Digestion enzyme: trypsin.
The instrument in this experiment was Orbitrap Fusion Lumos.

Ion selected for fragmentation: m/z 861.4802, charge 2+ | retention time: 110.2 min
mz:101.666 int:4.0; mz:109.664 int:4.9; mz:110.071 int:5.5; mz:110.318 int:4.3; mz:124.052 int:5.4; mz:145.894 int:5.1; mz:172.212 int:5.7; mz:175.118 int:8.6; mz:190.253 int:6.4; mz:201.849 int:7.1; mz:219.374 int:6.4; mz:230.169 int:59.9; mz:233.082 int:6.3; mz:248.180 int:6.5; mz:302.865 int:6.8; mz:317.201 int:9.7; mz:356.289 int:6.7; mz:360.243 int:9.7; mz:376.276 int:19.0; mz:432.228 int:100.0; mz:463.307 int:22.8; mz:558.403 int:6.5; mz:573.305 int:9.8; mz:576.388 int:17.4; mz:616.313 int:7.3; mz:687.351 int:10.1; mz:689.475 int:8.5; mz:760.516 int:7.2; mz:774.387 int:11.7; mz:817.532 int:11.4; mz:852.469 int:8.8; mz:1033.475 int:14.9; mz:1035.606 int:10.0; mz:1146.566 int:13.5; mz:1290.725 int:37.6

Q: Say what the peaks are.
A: 376.276 (y1) | 463.307 (y2) | 576.388 (y3) | 689.475 (y4) | 760.516 (y5) | 817.532 (y6) | 1035.606 (y8) | 1290.725 (y11) | 317.201 (b1) | 432.228 (b2) | 616.313 (b4) | 687.351 (b5) | 774.387 (b6) | 1033.475 (b9) | 1146.566 (b10) | 852.469 (prec-18^2) | 230.169 (whole tag)

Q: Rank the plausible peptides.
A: [TMT6plex]-SDPSASMGALISK[TMT6plex], 99%

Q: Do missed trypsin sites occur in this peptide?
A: Missed sites: 0.

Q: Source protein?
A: Aldehyde dehydrogenase domain-containing protein (ALDH8A1, A0ABI7X8L8), residues 351 to 363.

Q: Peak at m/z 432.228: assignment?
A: Identity of m/z 432.228: b2 - the first 2 residues (SD), charge 1+.